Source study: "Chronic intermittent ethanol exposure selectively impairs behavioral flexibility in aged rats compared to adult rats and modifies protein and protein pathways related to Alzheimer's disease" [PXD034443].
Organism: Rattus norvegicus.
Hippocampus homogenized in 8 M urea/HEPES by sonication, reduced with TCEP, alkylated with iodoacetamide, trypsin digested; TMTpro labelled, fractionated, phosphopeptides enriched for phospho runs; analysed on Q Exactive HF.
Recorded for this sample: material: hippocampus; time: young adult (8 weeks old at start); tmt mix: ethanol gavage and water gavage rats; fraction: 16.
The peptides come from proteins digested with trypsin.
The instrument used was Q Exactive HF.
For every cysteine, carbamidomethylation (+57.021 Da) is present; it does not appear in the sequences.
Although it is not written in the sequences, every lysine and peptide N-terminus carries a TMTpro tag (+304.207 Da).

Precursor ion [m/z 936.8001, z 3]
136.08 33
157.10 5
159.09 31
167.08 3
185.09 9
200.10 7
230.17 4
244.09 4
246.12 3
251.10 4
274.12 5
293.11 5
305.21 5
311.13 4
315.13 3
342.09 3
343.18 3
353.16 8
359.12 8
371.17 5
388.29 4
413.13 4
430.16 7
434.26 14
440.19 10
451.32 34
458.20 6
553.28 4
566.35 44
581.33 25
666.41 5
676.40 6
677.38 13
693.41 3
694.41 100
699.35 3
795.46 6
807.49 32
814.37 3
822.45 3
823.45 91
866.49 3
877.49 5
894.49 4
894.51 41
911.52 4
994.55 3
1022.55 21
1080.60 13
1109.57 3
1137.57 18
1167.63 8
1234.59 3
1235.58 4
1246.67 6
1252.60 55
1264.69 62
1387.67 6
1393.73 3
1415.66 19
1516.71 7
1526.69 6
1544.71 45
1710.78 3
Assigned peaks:
136.08 → immonium Y
157.10 → internal PS-CO
159.09 → immonium W
167.08 → internal PS-H2O
185.09 → internal PS
200.10 → internal AQ
244.09 → internal QD
246.12 → internal SW-CO
274.12 → internal SW
293.11 → internal YE
305.21 → tag ion
315.13 → internal AQD
353.16 → internal PSW-H2O
359.12 → internal QDD
371.17 → internal PSW
430.16 → internal AQDD
434.26 → b1
451.32 → y1
458.20 → internal PSWS
566.35 → y2
581.33 → b2
666.41 → a3
676.40 → b3-H2O
677.38 → y3-NH3
694.41 → b3
699.35 → internal PSWSLQ
795.46 → a4
807.49 → y4
823.45 → b4
866.49 → a5
877.49 → y5-NH3
894.49 → b5
994.55 → a6
1022.55 → b6
1080.60 → y6
1137.57 → b7
1167.63 → y7
1234.59 → b8-H2O
1235.58 → b8-NH3
1246.67 → y8-H2O
1252.60 → b8
1264.69 → y8
1387.67 → a9
1393.73 → y9
1415.66 → b9
1516.71 → a10
1526.69 → b10-H2O
1544.71 → b10
1710.78 → b12-H2O
Best match: EFLEAQDDYEPSWSLQDK
Confidence in the match: almost certain, 99%
Modifications: only the fixed ones; Formula: C114[13C]14H188N24[15N]4O42; Monoisotopic mass: 2807.3787 Da; Mass error: -0.1 ppm; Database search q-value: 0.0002; From protein: ADP-ribosylation factor GTPase-activating protein 1 (Arfgap1, Q62848); Protein positions: 85-102